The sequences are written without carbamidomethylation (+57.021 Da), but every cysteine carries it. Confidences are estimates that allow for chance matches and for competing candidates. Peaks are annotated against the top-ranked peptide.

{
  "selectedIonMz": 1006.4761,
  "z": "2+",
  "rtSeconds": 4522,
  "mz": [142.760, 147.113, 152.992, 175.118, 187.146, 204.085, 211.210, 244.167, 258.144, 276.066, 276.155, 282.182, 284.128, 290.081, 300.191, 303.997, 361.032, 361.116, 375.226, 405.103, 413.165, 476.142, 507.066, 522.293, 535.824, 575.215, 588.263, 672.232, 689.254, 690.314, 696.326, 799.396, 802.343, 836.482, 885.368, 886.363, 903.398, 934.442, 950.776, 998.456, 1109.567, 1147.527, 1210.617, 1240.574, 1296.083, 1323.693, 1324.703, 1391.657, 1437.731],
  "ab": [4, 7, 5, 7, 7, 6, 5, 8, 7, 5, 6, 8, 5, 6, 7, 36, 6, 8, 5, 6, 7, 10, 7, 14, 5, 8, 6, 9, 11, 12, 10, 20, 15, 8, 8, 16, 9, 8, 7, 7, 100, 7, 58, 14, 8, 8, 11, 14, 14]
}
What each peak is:
* 1109.567 = y10+
* 1210.617 = y11+
* 799.396 = y7+
* 886.363 = b8-NH3+
* 802.343 = b7+
* 522.293 = y4+
* 1437.731 = y13+
* 1324.703 = y12+ iso1
* 689.254 = b6+
* 476.142 = int. DCEA
* 672.232 = b6-NH3+
* 903.398 = b8+
* 1323.693 = y12+
* 361.116 = int. CEA
* 575.215 = b5+
* 885.368 = b8-H2O+
* 147.113 = y1+
* 258.144 = y2-H2O+
* 276.155 = y2+
* 290.081 = int. CE
* 375.226 = y3+
* 276.066 = int. DC
Potential peptides:
1. VDCEANLTPNVGGYFVEK | 0.99
Matched intensity: 61%
Bond coverage: 9 of 17
Protein's organism: Bos taurus
Observed mass: 2010.938 Da
Stretches of unproven order: V1-A5, P9-V11, G12-Y14

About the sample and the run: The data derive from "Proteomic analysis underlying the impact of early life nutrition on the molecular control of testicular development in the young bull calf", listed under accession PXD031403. The sample is from Bos taurus. Experimental condition: material: testes parenchyma. Proteins were proteolysed with trypsin. Peptides were fragmented with HCD and the spectra were recorded on Q Exactive.